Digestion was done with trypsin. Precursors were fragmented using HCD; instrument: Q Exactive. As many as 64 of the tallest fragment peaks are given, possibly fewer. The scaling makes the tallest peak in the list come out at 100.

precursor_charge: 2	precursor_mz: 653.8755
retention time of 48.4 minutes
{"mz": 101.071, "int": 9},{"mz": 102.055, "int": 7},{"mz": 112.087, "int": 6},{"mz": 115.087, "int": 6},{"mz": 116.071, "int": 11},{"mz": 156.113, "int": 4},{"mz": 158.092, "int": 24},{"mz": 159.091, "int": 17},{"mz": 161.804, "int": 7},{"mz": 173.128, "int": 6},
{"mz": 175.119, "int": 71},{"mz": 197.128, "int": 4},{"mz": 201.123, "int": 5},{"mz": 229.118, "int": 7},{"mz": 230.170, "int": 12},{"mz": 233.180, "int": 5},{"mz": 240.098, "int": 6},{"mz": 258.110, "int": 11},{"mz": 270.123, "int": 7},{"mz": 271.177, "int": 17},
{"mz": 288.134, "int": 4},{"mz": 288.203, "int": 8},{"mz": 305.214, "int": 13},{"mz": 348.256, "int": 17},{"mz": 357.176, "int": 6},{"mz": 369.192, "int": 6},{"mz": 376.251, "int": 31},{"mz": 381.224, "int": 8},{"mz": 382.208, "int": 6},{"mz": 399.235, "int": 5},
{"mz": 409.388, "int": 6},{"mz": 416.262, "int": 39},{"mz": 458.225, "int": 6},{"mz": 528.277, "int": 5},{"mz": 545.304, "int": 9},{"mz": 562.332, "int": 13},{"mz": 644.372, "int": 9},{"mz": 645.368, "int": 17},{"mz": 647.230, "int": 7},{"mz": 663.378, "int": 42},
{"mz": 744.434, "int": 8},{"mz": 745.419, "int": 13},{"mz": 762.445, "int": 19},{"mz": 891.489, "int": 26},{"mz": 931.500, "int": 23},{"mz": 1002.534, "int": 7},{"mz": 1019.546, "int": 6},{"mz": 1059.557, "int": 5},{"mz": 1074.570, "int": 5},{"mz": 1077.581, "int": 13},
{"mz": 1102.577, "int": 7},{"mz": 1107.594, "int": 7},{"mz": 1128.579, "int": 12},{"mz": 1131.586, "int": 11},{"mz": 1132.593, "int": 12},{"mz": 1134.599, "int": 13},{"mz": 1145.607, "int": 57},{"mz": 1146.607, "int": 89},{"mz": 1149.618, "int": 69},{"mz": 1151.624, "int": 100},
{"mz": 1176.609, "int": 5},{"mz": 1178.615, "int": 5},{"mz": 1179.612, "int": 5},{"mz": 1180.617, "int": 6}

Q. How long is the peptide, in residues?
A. Residue count: 8.

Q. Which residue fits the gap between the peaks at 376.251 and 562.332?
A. The match is tryptophan (W): gap 186.081, residue mass 186.079.

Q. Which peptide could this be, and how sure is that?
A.
#1 [TMTpro]-AWTVEQLR	99%

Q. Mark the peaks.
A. immonium Q at 101.071, immonium E at 102.055, immonium R-NH3 at 112.087, y1-NH3 at 158.092, immonium W at 159.091, int. TV-CO at 173.128, y1 at 175.119, int. TV at 201.123, int. VE at 229.118, int. EQ-H2O at 240.098, int. EQ at 258.110, int. WT-H2O at 270.123, y2-NH3 at 271.177, int. WT at 288.134, y2 at 288.203, whole tag at 305.214, a1 at 348.256, int. VEQ at 357.176, b1 at 376.251, y3-NH3 at 399.235, y3 at 416.262, int. TVEQ at 458.225, y4-NH3 at 528.277, y4 at 545.304, b2 at 562.332, y5 at 644.372, precursor-NH3++ at 645.368, b3 at 663.378, b4-H2O at 744.434, y6 at 745.419, b4 at 762.445, b5 at 891.489, y7 at 931.500, b6 at 1019.546

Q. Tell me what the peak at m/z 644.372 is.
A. The identity of the m/z 644.372 peak is y5: the last 5 residues (VEQLR), charge 1+.

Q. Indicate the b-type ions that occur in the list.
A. b1, b2, b3, b4, b5 and b6.